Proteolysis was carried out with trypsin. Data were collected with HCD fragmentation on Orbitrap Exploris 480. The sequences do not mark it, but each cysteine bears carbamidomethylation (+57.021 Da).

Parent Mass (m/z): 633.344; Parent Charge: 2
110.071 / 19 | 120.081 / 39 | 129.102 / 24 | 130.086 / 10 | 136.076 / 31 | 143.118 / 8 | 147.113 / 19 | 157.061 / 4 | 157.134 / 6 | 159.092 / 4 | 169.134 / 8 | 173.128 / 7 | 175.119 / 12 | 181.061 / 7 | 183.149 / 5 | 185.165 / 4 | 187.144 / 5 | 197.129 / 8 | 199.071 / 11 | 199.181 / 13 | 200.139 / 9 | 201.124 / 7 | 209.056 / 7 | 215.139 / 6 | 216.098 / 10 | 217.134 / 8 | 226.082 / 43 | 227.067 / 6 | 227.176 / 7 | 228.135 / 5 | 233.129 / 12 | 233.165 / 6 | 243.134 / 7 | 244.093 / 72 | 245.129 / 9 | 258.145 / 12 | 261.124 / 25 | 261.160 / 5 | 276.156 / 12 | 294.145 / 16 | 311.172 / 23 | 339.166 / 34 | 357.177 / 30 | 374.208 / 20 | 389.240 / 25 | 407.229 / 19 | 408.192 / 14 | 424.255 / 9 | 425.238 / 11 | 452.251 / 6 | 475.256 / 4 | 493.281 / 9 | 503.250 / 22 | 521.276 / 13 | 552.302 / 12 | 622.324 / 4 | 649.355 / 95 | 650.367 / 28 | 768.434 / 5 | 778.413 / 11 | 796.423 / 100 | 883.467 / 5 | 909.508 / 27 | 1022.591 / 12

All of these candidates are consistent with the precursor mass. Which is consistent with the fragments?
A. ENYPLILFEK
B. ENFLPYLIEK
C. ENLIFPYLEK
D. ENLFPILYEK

Answer: C
The b and y ions that match come to 4 for A, 5 for B, 10 for C and 7 for D.

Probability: 99%
Peak assignments:
ion	m/z
y6+	796.423
y5+	649.355
b2+	244.093
b2-H2O+	226.082
imm F	120.081
b3-H2O+	339.166
imm Y	136.076
b3+	357.177
y7+	909.508
PY internal	261.124
y3+	389.240
y1-H2O+	129.102
PYLE internal	503.250
PYL internal	374.208
y1+	147.113
FPY internal	408.192
IFPY internal	521.276
LI-CO internal	199.181
PY-CO internal	233.129
y8+	1022.591
y4+	552.302
y2+	276.156
y2-H2O+	258.145
y6-H2O+	778.413
a2+	216.098
y1-NH3+	130.086
NL-CO internal	200.139
FP internal	245.129
FP-CO internal	217.134
LI internal	227.176
LE internal	243.134
LE-CO internal	215.139
b4-H2O+	452.251
b2-NH3+	227.067
IF-CO internal	233.165
NL internal	228.135
IF internal	261.160